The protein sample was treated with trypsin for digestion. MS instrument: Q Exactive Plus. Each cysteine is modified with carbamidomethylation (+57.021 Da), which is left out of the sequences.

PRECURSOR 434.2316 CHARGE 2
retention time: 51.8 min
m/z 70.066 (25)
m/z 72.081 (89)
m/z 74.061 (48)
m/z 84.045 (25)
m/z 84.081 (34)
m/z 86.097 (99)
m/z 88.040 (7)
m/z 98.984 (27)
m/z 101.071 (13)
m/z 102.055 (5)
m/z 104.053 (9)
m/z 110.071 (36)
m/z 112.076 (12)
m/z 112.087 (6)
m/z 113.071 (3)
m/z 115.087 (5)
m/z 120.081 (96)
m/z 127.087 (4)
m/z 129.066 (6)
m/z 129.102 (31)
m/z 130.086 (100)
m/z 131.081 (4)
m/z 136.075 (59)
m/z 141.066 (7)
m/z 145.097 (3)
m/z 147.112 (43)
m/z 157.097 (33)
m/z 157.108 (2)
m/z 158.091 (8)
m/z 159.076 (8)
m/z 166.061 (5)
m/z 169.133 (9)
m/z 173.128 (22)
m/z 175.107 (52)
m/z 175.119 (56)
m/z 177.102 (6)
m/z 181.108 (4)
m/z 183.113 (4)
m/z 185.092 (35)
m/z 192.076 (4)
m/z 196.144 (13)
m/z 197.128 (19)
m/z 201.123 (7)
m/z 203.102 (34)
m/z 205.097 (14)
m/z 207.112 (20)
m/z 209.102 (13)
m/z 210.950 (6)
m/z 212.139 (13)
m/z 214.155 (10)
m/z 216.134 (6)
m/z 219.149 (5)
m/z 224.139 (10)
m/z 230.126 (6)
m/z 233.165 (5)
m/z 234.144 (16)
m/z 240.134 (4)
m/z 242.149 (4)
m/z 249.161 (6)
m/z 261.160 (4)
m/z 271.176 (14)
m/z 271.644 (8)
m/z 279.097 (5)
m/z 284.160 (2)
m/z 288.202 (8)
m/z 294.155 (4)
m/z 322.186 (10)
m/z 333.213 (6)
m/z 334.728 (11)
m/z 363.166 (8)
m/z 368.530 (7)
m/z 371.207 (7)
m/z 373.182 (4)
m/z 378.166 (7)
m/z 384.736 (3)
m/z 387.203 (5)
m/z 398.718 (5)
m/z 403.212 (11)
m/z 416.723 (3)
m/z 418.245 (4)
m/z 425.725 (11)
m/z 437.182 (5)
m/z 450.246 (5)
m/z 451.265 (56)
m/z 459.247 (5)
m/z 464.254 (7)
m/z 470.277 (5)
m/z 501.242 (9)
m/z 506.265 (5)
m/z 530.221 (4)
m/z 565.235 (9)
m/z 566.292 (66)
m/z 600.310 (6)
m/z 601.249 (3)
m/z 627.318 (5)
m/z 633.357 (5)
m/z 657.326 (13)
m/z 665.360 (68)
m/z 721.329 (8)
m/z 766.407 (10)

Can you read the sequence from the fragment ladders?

The precursor at m/z 434.2316 with charge 2+ has a neutral mass of 866.449 Da.

With water plus a proton (19.018) as the starting point, the y ladder from the C-terminus reads:
y1 175.119: +156.101 = R
y2 288.202: +113.083 = L/I
y3 451.265: +163.063 = Y
y4 566.292: +115.027 = D
y5 665.360: +99.068 = V
y6 766.407: +101.047 = T
Remainder from the last y ion to MH+: 101.05 = T

Answer: the peptide is TTVDYLR, with calculated mass 866.450 Da. Note that the steps do not separate L from I.

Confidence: high
Matched peaks: 72.081 = V immonium | 74.061 = a1+ | 86.097 = L/I immonium | 88.040 = D immonium | 112.087 = R-NH3 immonium | 136.075 = Y immonium | 157.108 = y1-H2O+ | 158.091 = y1-NH3+ | 173.128 = int. TV-CO | 175.107 = a2+ | 175.119 = y1+ | 183.113 = int. TV-H2O | 185.092 = b2-H2O+ | 201.123 = int. TV | 203.102 = b2+ | 271.176 = y2-NH3+ | 279.097 = int. DY | 284.160 = b3-H2O+ | 288.202 = y2+ | 378.166 = int. VDY | 451.265 = y3+ | 566.292 = y4+ | 665.360 = y5+ | 766.407 = y6+